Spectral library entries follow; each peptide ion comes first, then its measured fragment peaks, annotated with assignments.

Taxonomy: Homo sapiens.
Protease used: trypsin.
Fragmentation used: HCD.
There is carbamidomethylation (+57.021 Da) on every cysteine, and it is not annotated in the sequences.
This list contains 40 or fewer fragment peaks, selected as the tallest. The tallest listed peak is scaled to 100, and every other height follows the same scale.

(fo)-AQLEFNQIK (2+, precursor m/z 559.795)
100.040	11	b1
101.072	17	Q immonium
102.056	15	E immonium
110.072	29	?
117.066	36	?
120.081	38	F immonium
129.066	23	?
129.103	25	y1-H2O
130.087	21	y1-NH3
136.076	16	?
147.113	38	y1
158.093	10	?
172.116	13	?
175.119	48	?
187.072	10	?
197.129	16	?
200.103	22	a2
210.088	15	b2-H2O
215.139	16	int(LE-CO)
217.137	47	?
228.098	100	b2
229.155	25	?
230.158	26	?
240.098	11	?
243.135	10	int(LE)
260.197	22	y2
296.161	12	?
297.120	16	?
341.184	21	b3
347.203	12	?
390.176	14	int(FNQ)
486.295	22	?
502.300	15	y4
515.271	12	?
649.368	46	y5
710.312	10	?
760.400	11	y6-H2O
778.410	48	y6
873.479	21	y7-H2O
891.496	24	y7
P(correct): 90%

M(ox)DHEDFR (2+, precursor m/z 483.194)
110.072	51	H immonium
120.081	8	F immonium
128.082	37	?
129.103	6	?
136.076	9	?
138.067	4	?
147.113	5	?
158.093	5	y1-NH3
159.092	5	?
164.119	4	?
170.060	6	?
175.119	17	y1
182.081	6	?
209.140	43	?
237.135	28	?
239.102	4	?
322.188	100	y2
332.209	9	?
336.130	6	b3-CH4SO
352.162	37	y5 2+
382.136	12	int(DHE)
400.129	4	b3
409.675	8	y6 2+
420.685	11	?
428.666	10	?
433.682	4	?
437.220	8	?
437.683	5	?
442.186	8	?
451.194	28	p-CH4SO 2+
545.267	9	?
562.187	4	?
566.257	22	y4
580.201	13	b5-CH4SO
644.199	18	b5
703.316	18	y5
711.414	7	?
729.413	16	?
818.341	7	y6
828.476	7	?
P(correct): 99%